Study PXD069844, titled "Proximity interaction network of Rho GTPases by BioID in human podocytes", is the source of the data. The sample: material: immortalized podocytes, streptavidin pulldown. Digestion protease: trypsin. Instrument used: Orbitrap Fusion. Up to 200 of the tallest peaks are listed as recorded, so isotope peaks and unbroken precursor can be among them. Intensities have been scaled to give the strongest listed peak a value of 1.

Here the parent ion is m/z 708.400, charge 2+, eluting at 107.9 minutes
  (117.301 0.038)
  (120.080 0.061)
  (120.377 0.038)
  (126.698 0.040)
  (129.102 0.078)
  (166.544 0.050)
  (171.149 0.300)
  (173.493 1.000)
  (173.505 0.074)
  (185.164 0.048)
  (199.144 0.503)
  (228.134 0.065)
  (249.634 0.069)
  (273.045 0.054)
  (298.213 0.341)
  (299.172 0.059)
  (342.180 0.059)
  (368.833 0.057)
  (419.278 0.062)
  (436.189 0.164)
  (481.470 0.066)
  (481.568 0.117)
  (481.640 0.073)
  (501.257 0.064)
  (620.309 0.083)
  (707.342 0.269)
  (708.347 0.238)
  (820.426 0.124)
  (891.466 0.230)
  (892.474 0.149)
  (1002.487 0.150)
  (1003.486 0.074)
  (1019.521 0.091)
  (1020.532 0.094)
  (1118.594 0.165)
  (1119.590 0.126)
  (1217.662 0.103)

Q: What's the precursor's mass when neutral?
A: Using (m/z − 1.00728) × 2, the mass is 1414.785 Da.

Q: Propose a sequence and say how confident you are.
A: VVVVQAISALC[+58.0055]QK (high)

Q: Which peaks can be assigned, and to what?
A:
b2: 199.144
b3: 298.213
a2: 171.149
y8: 891.466
y10: 1118.594
y3: 436.189
y9-NH3: 1002.487
y8 13C: 892.474
y10 13C: 1119.590
y7: 820.426
y11: 1217.662
y9 13C: 1020.532
y9: 1019.521
y5: 620.309
y1-H2O: 129.102
y9-NH3 13C: 1003.486
internal VQ: 228.134
y9-H2O++: 501.257
internal VQA: 299.172

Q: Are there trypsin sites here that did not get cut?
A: None present.

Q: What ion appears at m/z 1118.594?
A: m/z 1118.594 = y10; the last 10 residues (VQAISALCQK), charge 1+.

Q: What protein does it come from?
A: Coatomer subunit gamma-2 (COPG2, Q9UBF2), residues 377 to 389; the same sequence is also encoded elsewhere (other genes: 1).

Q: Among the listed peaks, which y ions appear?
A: y3, y5, y7, y8, y9, y10 and y11.